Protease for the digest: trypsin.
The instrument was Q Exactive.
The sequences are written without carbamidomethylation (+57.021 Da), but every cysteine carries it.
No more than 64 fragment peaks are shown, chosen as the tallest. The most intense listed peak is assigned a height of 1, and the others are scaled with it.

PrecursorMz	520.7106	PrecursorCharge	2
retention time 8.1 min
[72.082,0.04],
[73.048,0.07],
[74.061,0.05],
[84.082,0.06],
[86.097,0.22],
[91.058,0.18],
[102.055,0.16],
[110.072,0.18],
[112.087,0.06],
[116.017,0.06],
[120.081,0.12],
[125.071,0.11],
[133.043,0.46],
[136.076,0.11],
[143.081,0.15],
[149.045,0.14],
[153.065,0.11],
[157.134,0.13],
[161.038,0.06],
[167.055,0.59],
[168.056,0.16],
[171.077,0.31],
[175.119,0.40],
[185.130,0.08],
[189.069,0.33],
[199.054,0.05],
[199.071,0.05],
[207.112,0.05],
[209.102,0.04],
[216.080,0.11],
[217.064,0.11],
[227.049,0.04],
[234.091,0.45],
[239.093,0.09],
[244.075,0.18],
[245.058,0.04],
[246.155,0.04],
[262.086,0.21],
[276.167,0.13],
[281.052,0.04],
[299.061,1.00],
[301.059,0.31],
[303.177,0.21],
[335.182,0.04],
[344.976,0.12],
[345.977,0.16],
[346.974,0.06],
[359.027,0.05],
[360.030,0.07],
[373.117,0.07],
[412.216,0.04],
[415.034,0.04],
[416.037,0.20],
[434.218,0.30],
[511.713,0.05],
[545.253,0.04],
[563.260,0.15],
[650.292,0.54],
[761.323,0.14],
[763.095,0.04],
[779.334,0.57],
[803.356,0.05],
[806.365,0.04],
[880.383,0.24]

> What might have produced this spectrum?
CTESEMGAR
Conf.: 99%
Competing matches: none

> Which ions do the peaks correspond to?
immonium T (74.06); immonium E (102.06); immonium R-NH3 (112.09); a1 (133.04); y1 (175.12); y4-NH3++ (209.10); a2 (234.09); b2-H2O (244.08); y2 (246.16); b2 (262.09); y3 (303.18); b3-H2O (373.12); y4 (434.22); y5-H2O (545.25); y5 (563.26); y6 (650.29); y7-H2O (761.32); y7 (779.33); y8 (880.38)

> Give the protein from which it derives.
ATP-dependent chaperone protein ClpB (clpB, Q1D2Z9), residues 829 to 837.

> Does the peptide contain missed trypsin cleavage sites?
Missed cleavages: none.

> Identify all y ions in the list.
y1, y2, y3, y4, y5, y6, y7 and y8.

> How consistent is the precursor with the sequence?
The m/z should be 520.7104 in theory, so the error is +0.4 ppm.